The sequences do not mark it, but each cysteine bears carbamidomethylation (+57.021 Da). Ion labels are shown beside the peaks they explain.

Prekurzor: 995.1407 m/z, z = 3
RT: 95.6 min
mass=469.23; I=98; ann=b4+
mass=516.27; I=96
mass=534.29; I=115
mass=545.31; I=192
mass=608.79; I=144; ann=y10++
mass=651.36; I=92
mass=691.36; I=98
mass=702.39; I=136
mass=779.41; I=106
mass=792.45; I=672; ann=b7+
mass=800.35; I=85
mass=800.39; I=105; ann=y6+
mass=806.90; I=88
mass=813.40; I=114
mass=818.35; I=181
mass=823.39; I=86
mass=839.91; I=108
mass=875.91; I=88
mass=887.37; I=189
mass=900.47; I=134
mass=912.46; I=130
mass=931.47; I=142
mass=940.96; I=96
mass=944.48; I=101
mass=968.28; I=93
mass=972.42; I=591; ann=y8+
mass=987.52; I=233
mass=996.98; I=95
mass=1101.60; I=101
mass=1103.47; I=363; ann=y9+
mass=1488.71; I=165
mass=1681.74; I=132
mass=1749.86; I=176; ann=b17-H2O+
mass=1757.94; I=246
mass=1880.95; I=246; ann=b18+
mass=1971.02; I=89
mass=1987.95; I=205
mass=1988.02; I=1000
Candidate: LEEPPLISGQSSEELSAIMN[Deamidated]GSLMYMR - tentative; LEEPPLISGQSSEELSAIMNGSLMYMR[Deamidated] - speculative
Observed mass: 2982.400 Da

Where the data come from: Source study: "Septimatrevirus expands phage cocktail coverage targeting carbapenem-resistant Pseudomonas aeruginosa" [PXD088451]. Enzyme used for proteolysis: trypsin. The instrument in this experiment was timsTOF HT.